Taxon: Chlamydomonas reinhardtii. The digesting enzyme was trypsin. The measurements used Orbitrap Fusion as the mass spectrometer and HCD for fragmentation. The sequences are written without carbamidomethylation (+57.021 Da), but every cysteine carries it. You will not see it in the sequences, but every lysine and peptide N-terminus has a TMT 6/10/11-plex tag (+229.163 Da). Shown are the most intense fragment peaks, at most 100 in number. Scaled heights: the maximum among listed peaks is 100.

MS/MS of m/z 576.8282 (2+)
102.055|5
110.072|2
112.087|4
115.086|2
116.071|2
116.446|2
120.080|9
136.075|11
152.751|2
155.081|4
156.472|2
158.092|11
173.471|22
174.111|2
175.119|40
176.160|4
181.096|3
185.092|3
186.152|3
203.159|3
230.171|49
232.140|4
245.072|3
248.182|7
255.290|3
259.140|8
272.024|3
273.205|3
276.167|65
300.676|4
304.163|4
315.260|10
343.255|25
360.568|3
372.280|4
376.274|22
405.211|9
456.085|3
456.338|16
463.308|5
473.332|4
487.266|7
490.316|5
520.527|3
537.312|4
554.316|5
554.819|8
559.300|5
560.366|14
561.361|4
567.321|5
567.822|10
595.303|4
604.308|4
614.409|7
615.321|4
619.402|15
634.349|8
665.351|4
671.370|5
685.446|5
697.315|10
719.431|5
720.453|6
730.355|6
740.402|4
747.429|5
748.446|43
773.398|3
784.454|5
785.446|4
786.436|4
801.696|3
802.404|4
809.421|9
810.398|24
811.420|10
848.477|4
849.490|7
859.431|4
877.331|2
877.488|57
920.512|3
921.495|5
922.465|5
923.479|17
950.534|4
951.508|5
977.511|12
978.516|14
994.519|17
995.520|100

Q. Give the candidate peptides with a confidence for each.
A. LIYEETR
Posterior probability: 0.98

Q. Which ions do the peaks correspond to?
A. y1 175.119, y2 276.167, y3 405.211, y5 697.315, y6 810.398, b1 343.255, b2 456.338, b3 619.402, b4 748.446, b5 877.488, y1-NH3 158.092, y2-NH3 259.140, a1 315.260, a4 720.453, a5 849.490, prec-H2O²⁺ 567.822, imm E 102.055, imm R-NH3 112.087, imm Y 136.075, whole tag 230.171

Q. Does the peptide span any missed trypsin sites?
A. No site was missed.